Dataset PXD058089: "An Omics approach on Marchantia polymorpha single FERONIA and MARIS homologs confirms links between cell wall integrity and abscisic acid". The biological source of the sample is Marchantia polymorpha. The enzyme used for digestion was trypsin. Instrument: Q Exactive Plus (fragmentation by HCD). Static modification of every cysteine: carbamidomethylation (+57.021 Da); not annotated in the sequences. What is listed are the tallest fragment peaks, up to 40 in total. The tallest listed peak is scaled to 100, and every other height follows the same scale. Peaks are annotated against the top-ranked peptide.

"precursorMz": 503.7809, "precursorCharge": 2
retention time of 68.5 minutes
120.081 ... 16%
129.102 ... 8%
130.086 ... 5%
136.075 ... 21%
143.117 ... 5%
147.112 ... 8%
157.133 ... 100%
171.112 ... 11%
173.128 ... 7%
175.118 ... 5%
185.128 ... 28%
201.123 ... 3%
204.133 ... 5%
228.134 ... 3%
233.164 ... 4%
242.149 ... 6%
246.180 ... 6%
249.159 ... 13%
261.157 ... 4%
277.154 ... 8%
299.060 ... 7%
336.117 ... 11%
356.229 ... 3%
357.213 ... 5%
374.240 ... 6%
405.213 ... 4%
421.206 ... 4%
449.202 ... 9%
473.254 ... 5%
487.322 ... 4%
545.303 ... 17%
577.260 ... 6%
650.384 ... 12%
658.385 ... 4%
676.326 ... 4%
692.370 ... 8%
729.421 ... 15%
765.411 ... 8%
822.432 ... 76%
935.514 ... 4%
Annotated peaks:
147.112: y1
246.180: y2
374.240: y3
487.322: y4
650.384: y5
765.411: y6
822.432: y7
935.514: y8
185.128: b2
242.149: b3
129.102: y1-H2O
130.086: y1-NH3
356.229: y3-H2O
357.213: y3-NH3
157.133: a2
143.117: int LG-CO
171.112: int LG
228.134: int QV
249.159: int YL-CO
277.154: int YL
336.117: int GDY
405.213: int YLQ
449.202: int LGDY
136.075: Y immonium
Best hit: ALGDYLQVK
Match confidence: 99%
Mods: none
Molecular formula: C46H75N11O14
Precursor error: -2.2 ppm
Bonds covered: 8 of 8
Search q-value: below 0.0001
Protein's organism: Marchantia polymorpha
Neutral mass: 1005.547 Da